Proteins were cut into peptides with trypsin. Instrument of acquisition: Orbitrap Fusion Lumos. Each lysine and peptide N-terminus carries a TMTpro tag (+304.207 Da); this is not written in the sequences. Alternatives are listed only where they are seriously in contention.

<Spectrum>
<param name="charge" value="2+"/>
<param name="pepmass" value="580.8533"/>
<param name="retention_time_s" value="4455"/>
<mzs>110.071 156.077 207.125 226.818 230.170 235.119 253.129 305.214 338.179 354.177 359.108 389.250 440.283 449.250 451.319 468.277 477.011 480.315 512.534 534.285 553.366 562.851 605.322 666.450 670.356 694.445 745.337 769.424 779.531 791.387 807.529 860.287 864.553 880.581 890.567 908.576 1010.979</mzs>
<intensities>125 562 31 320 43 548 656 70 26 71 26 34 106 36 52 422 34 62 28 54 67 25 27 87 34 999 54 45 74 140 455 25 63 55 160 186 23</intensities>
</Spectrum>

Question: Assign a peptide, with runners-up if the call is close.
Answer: YLLLTPH, 98%

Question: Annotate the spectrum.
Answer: 156.077 is y1; 253.129 is y2; 354.177 is y3; 468.277 is b1; 694.445 is b3; 807.529 is b4; 908.576 is b5; 235.119 is y2-H2O; 449.250 is y4-H2O; 890.567 is b5-H2O; 440.283 is a1; 553.366 is a2; 666.450 is a3; 779.531 is a4; 880.581 is a5; 110.071 is immonium H; 305.214 is cleaved tag

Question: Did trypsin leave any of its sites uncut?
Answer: None were missed.

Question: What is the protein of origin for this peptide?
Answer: D-alanine--D-alanine ligase (ddl, Q6MQ94), residues 158 to 164.

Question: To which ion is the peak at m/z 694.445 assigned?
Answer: Ion: b3. m/z: 694.445. Corresponds to the first 3 residues (YLL), charge 1+.